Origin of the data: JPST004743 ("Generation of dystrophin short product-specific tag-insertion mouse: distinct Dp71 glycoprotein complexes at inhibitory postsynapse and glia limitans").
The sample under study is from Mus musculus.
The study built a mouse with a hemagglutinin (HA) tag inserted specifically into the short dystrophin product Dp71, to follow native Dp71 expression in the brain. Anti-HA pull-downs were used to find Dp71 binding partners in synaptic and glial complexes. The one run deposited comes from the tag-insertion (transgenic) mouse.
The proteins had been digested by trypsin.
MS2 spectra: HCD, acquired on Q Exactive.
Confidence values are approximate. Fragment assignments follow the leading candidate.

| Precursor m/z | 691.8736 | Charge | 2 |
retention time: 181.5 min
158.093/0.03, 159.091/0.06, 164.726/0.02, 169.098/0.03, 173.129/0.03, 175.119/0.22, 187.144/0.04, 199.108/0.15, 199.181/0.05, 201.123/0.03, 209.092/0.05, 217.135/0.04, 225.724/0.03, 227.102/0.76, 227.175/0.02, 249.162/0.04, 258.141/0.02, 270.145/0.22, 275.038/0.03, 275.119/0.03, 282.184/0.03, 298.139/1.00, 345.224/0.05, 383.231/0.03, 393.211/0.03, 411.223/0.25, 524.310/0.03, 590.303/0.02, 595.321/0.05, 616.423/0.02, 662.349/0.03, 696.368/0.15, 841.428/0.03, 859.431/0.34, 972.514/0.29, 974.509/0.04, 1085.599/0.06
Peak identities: {"175.12": "y1+ +R", "345.22": "y3+ +GL", "595.32": "y5+ +YS", "696.37": "y6+ +T", "859.43": "y7+ +Y", "972.51": "y8+ +L", "1085.60": "y9+ +I", "227.10": "b2+ +[Formyl]-TP", "298.14": "b3+ +A", "411.22": "b4+ +I", "524.31": "b5+ +L", "158.09": "y1-NH3+", "841.43": "y7-H2O+", "209.09": "b2-H2O+", "393.21": "b4-H2O+", "199.11": "a2+", "270.15": "a3+", "383.23": "a4+", "169.10": "int. PA", "199.18": "int. IL-CO", "227.18": "int. IL", "282.18": "int. PAI"}
Putative peptide: [Formyl]-TPAILYTYSGLR
Est. probability: 90%
Modifications: formylation on the N-terminus
Calculated monoisotopic mass: 1381.7242 Da
Error: +6.1 ppm
Explained intensity: 89%
Bonds covered: 8 of 11
Protein: Cleavage and polyadenylation specificity factor subunit 7 (Cpsf7, Q8BTV2)
Residues: 67-78
Precursor neutral mass: 1381.733 Da